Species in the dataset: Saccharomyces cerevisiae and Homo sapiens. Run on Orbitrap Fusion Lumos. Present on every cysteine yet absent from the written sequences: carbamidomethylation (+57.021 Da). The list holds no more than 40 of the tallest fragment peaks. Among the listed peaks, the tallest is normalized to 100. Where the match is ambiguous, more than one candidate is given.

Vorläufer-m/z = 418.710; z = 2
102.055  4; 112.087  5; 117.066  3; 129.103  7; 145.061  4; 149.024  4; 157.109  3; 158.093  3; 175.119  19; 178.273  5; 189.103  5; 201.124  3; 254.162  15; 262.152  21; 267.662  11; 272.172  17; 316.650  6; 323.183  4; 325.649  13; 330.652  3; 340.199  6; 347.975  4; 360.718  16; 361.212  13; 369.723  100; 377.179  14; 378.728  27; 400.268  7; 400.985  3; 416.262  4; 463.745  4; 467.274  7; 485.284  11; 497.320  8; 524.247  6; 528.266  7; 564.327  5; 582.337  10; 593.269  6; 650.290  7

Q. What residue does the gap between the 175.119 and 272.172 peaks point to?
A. Observed 97.053, residue mass 97.053, matched to proline (P).

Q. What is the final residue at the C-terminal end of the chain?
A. Arginine, symbol R.

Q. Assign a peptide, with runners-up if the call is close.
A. RGLGT[Phospho]PR - 99%

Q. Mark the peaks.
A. 369.723: precursor-H3PO4++, 175.119: y1, 272.172: y2, 254.162: y2-H2O, 582.337: y6-H3PO4, 467.274: b5-H3PO4, 112.087: R-NH3 immonium, 564.327: b6-H3PO4, 158.093: y1-NH3, 157.109: y1-H2O

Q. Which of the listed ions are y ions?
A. y1 and y2.

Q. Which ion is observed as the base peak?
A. Assignment for m/z 369.723: precursor-H3PO4++, i.e. the whole peptide after loss of phosphoric acid.

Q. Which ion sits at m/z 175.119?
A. Peak at m/z 175.119, assigned y1: the last residue (R), charge 1+.